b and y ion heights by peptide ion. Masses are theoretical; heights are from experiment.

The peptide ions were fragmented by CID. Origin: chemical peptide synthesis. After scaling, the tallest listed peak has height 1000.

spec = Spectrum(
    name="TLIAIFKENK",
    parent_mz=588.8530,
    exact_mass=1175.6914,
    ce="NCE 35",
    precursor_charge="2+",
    mz_array=np.array([215.1390,261.1557,328.2231,333.1845,390.1983,394.2574,399.2602,425.2451,481.7871,512.3442,515.8002,518.2933,538.3292,659.4127,665.3617,778.4457,787.5076,849.4828,916.5502,962.5670,1030.5931,1075.6510]),
    intensity_array=np.array([284,168,177,6,124,3,224,119,1000,83,9,137,76,42,576,463,23,829,266,469,65,3]),
    ion=["b2","y2","b3","y5++","y3","b7++","b4","y7++","y8++","b5","b9++","y4","y9++","b6","y5","y6","b7","y7","b8","y8","b9","y9"]
)

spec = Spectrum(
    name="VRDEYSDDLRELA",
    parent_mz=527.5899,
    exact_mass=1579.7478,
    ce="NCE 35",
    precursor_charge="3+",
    mz_array=np.array([186.1055,203.1390,250.6268,256.1768,301.1870,332.1585,332.1816,358.7005,371.2037,375.6745,416.2140,433.1880,459.7300,490.7014,500.2463,541.2617,547.2435,601.3668,605.7830,625.2940,663.2964,663.3097,689.8153,716.3937,741.3470,746.3574,750.3417,831.4207,865.3687,918.4527,980.3956]),
    intensity_array=np.array([1,10,1,9,5,15,15,14,7,32,27,66,20,86,11,5,39,41,2,68,25,25,430,36,2,1000,23,22,15,5,13]),
    ion=["b3++","y2","b4++","b2","y5++","b5++","y3","y6++","b3","b6++","y7++","b7++","y8++","b8++","b4","y9++","b9++","y5","y10++","b10++","y11++","b5","b11++","y6","y12++","b12++","b6","y7","b7","y8","b8"]
)

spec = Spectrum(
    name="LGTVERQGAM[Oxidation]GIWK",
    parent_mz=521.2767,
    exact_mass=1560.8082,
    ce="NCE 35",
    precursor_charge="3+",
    mz_array=np.array([147.1128,167.0997,171.1128,252.1525,272.1605,325.6702,328.6899,333.1921,361.1887,371.2289,389.6995,392.7192,421.2299,446.2762,456.7485,500.2715,503.2976,530.2662,531.7793,558.7770,596.3006,615.3190,645.8348,650.3331,656.3726,696.3586,708.3586,721.3702,724.8694,778.3916,784.4312,841.4526,906.4502,912.4897,1059.5251,1062.5513,1116.5466]),
    intensity_array=np.array([2,2,47,3,44,96,11,37,36,26,20,20,13,13,34,176,325,49,121,15,1000,18,584,158,9,869,40,39,557,54,8,4,13,6,1,1,2]),
    ion=["y1","y2++","b2","y4++","b3","y5++","b6++","y2","y6++","b4","y7++","b7++","b8++","y3","b9++","b5","y4","b10++","y9++","b11++","y10++","b12++","y11++","y5","b6","y12++","b13++","y6","y13++","y7","b7","b8","y8","b9","b10","y9","b11"]
)

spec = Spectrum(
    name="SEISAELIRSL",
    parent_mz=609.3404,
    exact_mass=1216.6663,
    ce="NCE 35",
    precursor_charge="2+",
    mz_array=np.array([217.0819,219.1339,301.2052,330.1660,375.2350,401.2451,417.1980,488.2351,488.3191,500.2771,501.3031,543.7931,565.8244,601.4032,617.2777,730.3618,730.4457,801.4828,843.4458,888.5149,999.5469,1001.5990,1086.5790]),
    intensity_array=np.array([134,251,1,139,1000,17,68,600,600,693,240,501,10,276,58,665,665,148,479,341,750,173,112]),
    ion=["b2","y2","y5++","b3","y3","y7++","b4","b5","y4","b9++","y9++","b10++","y10++","y5","b6","b7","y6","y7","b8","y8","b9","y9","b10"]
)

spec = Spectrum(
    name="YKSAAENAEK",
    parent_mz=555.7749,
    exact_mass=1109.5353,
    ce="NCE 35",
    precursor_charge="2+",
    mz_array=np.array([261.1396,276.1554,292.1656,295.6426,331.1612,347.1925,366.6798,379.1976,410.1958,450.2347,461.2354,474.2433,482.7222,521.2719,590.2780,650.3144,661.3151,732.3522,819.3843,835.3945,947.4792,964.4371]),
    intensity_array=np.array([27,11,243,27,13,40,16,47,18,48,36,129,4,58,67,84,121,219,1000,31,18,48]),
    ion=["b5++","y2","b2","y5++","y6++","y3","y7++","b3","y8++","b4","y4","y9++","b9++","b5","y5","b6","y6","y7","y8","b8","y9","b9"]
)

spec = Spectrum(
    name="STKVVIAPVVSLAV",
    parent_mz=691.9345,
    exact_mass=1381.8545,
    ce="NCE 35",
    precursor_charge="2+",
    mz_array=np.array([302.2074,317.1819,350.2236,389.2395,416.2504,448.2842,488.3079,497.8184,515.3188,541.3344,587.3763,597.8765,597.8947,628.4028,633.3950,648.4185,684.4291,699.4399,755.4662,796.4927,868.5502,895.5612,967.6187,994.6295,1066.6870,1081.6616,1194.7456,1194.7820,1265.7827]),
    intensity_array=np.array([16,22,3,82,51,24,67,92,150,289,29,261,261,1000,703,44,212,345,808,17,142,159,52,267,27,125,129,129,14]),
    ion=["y3","b3","b7++","y4","b4","b9++","y5","b10++","b5","b11++","y6","b12++","y12++","b6","b13++","y13++","y7","b7","y8","b8","y9","b9","y10","b10","y11","b11","b12","y12","b13"]
)

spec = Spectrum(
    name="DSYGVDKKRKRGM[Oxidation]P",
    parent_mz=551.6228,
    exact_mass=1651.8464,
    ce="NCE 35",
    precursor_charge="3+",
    mz_array=np.array([203.0663,263.1060,320.1275,366.1296,380.7160,423.1510,444.7635,447.2218,476.2286,508.8109,522.2195,525.2723,566.3244,604.3235,615.8586,637.2464,644.3693,695.8811,725.9010,760.4247,765.3414,769.3988,769.4170,888.5196,893.4363]),
    intensity_array=np.array([39,4,27,21,26,43,52,22,18,310,78,151,178,46,146,72,1000,6,605,21,8,98,98,5,11]),
    ion=["b2","y2","y3","b3","y6++","b4","y7++","b8++","y4","y8++","b5","b9++","y9++","y5","y10++","b6","y11++","b12++","y12++","y6","b7","b13++","y13++","y7","b8"]
)

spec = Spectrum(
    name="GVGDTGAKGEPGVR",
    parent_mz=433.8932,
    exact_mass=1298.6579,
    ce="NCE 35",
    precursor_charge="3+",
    mz_array=np.array([157.0972,175.1190,214.6344,274.1874,307.6665,329.1456,331.2088,343.6770,371.7140,407.2325,428.2616,430.1932,436.7090,485.2354,486.2671,513.7462,543.7805,557.3042,558.2518,563.2804,572.2913,614.3256,686.3468,743.3682,813.4577,870.4792,872.4108,969.4636]),
    intensity_array=np.array([52,1,17,2,1,7,2,1,4,1,79,1,1,2,22,1,19,1,2,38,1000,4,1,1,1,1,5,1]),
    ion=["b2","y1","y4++","y2","y6++","b4","y3","b8++","y7++","y8++","y4","b5","b10++","b11++","y10++","b12++","y11++","y5","b7","b13++","y12++","y6","b8","b9","y8","y9","b10","b11"]
)

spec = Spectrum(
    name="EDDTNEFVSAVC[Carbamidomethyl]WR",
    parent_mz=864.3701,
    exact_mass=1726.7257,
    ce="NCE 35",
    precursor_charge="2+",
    mz_array=np.array([245.0768,360.1038,361.1983,439.2211,461.1514,521.2289,575.1943,577.2766,620.2973,634.2980,691.3344,704.2369,742.3354,778.3665,799.8488,851.3054,877.4349,950.3738,1024.5033,1037.4058,1108.4429,1153.5459,1207.5114,1267.5889,1367.5420,1368.6365,1483.6635,1553.6213]),
    intensity_array=np.array([1,4,61,4,11,679,114,2,302,13,272,90,20,1000,15,82,269,247,279,49,70,71,222,41,36,37,4,38]),
    ion=["b2","b3","y2","y7++","b4","y3","b5","y9++","y4","y10++","y5","b6","y12++","y6","y13++","b7","y7","b8","y8","b9","b10","y9","b11","y10","b12","y11","y12","b13"]
)

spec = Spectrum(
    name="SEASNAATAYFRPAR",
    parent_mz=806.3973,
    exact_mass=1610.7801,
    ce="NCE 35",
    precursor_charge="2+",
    mz_array=np.array([246.1561,288.1190,343.2088,375.1510,440.7430,489.1940,491.2669,499.3099,526.7855,560.2311,562.3040,619.3254,631.2682,635.2966,646.3784,662.8415,683.8229,698.3600,719.3415,732.3159,762.8813,809.4417,880.4788,966.4163,981.5265,1052.5636,1113.4847,1123.6007,1237.6437,1269.5858,1324.6757,1366.6385,1395.7128,1437.6757,1524.7554]),
    intensity_array=np.array([2,13,121,6,17,14,18,24,25,29,59,38,22,21,24,65,13,1000,14,24,39,6,42,17,46,42,7,24,13,182,7,8,5,108,1]),
    ion=["y2","b3","y3","b4","y7++","b5","y8++","y4","y9++","b6","y10++","y11++","b7","b12++","y5","y12++","b13++","y13++","b14++","b8","y14++","y6","y7","b10","y8","y9","b11","y10","y11","b12","y12","b13","y13","b14","y14"]
)